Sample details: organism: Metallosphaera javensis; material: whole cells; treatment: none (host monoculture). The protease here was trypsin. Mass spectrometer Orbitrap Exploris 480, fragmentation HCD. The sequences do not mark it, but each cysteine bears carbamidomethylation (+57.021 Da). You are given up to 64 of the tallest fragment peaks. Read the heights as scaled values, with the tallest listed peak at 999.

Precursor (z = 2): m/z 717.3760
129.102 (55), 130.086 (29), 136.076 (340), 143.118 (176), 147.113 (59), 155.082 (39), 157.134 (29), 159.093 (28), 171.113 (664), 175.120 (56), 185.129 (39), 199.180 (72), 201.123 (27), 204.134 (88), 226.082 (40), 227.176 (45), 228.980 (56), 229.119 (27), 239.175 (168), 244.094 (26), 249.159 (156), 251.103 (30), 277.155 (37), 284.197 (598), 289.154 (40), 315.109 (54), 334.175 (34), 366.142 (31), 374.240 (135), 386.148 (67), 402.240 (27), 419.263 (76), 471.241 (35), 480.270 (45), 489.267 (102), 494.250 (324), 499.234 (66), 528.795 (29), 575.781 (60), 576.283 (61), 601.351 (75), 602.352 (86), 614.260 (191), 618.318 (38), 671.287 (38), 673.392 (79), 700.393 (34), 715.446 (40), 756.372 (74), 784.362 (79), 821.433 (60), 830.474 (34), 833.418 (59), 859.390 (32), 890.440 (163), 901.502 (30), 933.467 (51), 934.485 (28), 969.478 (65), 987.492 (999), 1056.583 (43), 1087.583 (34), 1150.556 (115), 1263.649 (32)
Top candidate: VALYPGCALDGLGK
P(correct): 0.99
Mods: only the fixed ones | Chemical formula: C64H104N16O19S | Share of listed intensity explained: 76% | Backbone bonds with an ion: 11 of 13 | Order taken from the database: V1-A2, G11-L12
Fragment matches:
129.102 55 y1-H2O
130.086 29 y1-NH3
136.076 340 immonium Y
143.118 176 a2
147.113 59 y1
155.082 39 internal-PG
157.134 29 internal-AL-CO
159.093 28 ?
171.113 664 b2
175.120 56 ?
185.129 39 internal-AL
199.180 72 ?
201.123 27 internal-LD-CO
204.134 88 y2
226.082 40 ?
227.176 45 ?
228.980 56 ?
229.119 27 internal-LD
239.175 168 ?
244.094 26 ?
249.159 156 internal-LY-CO
251.103 30 ?
277.155 37 internal-LY
284.197 598 b3
289.154 40 ?
315.109 54 ?
334.175 34 ?
366.142 31 ?
374.240 135 y4
386.148 67 internal-PGCA
402.240 27 ?
419.263 76 ?
471.241 35 ?
480.270 45 ?
489.267 102 y5
494.250 324 y10 2+
499.234 66 internal-PGCAL
528.795 29 ?
575.781 60 y11 2+
576.283 61 y11 2+ iso1
601.351 75 ?
602.352 86 y6
614.260 191 internal-PGCALD
618.318 38 ?
671.287 38 ?
673.392 79 y7
700.393 34 ?
715.446 40 ?
756.372 74 ?
784.362 79 ?
821.433 60 ?
830.474 34 ?
833.418 59 y8
859.390 32 ?
890.440 163 y9
901.502 30 ?
933.467 51 ?
934.485 28 ?
969.478 65 y10-H2O
987.492 999 y10
1056.583 43 ?
1087.583 34 ?
1150.556 115 y11
1263.649 32 y12